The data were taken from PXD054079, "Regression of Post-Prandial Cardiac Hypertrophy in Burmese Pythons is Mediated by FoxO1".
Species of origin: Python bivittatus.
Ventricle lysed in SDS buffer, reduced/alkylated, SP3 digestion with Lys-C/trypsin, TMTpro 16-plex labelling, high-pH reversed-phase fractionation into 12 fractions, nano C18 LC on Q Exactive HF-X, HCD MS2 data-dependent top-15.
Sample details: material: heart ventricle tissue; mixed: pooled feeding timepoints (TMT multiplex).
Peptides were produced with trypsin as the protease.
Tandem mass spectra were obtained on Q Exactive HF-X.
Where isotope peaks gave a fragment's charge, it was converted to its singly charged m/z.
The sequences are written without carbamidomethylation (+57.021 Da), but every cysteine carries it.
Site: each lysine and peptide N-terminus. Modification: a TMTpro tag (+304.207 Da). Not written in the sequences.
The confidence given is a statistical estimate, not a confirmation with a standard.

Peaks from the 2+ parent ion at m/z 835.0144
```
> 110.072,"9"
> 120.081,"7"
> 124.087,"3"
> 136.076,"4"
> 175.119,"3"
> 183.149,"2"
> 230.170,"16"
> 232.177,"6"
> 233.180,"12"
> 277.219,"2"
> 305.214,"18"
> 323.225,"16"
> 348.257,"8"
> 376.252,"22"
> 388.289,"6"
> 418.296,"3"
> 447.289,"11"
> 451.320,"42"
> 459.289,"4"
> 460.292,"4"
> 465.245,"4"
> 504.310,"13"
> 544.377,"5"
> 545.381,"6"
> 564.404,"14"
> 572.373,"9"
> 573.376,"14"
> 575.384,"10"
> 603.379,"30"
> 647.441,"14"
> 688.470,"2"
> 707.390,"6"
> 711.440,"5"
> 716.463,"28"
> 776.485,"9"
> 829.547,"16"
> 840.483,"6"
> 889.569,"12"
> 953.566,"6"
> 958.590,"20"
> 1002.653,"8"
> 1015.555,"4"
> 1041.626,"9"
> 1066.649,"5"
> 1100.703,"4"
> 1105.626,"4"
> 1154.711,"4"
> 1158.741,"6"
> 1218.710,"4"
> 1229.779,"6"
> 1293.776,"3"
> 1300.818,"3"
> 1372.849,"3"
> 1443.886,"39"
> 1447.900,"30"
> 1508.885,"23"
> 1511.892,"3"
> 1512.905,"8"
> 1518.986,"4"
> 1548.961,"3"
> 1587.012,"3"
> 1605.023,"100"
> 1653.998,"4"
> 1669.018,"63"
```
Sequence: AAGVILEM(+15.99)IK
Conf.: firm, 99%
Lower-ranked matches: none
Modifications: oxidation on M8; Molecular formula: C63[13C]14H135N13[15N]4O20S; Calculated mass: 1668.0141 Da; Precursor error: +0.1 ppm; Explained intensity: 52%; Observed mass: 1668.014 Da; Order not shown by the fragments: none
Interpreted peaks: y1 = 451.320, y2 = 564.404, y3 = 711.440, y4 = 840.483, y5 = 953.566, y6 = 1066.649, y9 = 1293.776, b1 = 376.252, b2 = 447.289, b3 = 504.310, b4 = 603.379, b5 = 716.463, b6 = 829.547, b7 = 958.590, b8 = 1105.626, b9 = 1218.710, y3-CH4SO = 647.441, y4-CH4SO = 776.485, y5-CH4SO = 889.569, y6-CH4SO = 1002.653, y8-CH4SO = 1158.741, y9-CH4SO = 1229.779, b8-CH4SO = 1041.626, b9-CH4SO = 1154.711, a1 = 348.257, a4 = 575.384, a5 = 688.470, prec = 1669.018, intact tag = 305.214